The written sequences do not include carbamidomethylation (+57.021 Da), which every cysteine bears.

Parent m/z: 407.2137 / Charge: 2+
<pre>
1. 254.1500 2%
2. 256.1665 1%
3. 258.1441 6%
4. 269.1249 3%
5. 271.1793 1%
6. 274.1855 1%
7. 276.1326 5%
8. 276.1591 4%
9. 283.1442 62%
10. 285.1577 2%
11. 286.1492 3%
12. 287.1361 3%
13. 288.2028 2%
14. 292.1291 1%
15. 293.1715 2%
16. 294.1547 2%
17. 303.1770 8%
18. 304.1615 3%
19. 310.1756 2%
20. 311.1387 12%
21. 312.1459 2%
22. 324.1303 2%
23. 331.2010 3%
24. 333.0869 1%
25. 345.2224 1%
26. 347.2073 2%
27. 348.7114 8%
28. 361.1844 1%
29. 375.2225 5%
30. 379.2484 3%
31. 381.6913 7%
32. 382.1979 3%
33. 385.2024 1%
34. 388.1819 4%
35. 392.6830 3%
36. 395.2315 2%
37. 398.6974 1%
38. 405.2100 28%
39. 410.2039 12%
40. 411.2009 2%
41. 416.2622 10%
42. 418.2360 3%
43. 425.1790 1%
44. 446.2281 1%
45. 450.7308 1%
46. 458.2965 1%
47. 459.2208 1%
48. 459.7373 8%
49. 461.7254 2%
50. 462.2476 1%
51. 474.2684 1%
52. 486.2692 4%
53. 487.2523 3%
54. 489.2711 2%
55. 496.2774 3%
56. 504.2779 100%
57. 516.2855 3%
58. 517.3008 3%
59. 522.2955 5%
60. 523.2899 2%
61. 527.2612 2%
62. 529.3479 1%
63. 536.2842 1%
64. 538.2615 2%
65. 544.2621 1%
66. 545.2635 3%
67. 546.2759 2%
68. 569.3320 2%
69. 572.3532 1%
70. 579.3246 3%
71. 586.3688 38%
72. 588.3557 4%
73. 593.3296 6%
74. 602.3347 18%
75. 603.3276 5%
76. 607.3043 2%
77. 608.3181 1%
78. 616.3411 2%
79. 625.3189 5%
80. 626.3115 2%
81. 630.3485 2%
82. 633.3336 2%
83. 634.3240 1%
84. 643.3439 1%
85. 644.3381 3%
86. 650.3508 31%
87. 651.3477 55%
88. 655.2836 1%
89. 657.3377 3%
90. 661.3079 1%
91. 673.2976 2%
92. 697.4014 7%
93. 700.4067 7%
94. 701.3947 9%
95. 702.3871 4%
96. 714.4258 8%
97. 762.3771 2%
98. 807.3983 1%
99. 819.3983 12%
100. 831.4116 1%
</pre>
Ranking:
* YGAFVEK - 0.90
Chemical formula: C39H56N8O11
Intensity explained: 27%
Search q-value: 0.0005
Residues the ladder does not order: E6-K7
Assignments: y2-H2O+ 258.1441, GAF internal 276.1326, y2+ 276.1591, b3+ 292.1291, y3+ 375.2225, parent-NH3++ 398.6974, y4-H2O+ 504.2779, y4+ 522.2955, b5+ 538.2615, y5+ 593.3296, y6-NH3+ 633.3336, y6+ 650.3508
Further peaks fit a co-eluting peptide: VQGILQR, 2+, precursor 407.25. Ions: b3+ 285.1577, y2+ 303.1770, y3+ 416.2622, y4+ 529.3479, y5+ 586.3688, y6+ 714.4258

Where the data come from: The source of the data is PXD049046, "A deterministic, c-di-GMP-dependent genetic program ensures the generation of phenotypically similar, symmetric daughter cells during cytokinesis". Taxon: Myxococcus xanthus. Protease used: trypsin. Instrument: Orbitrap Exploris 480, HCD.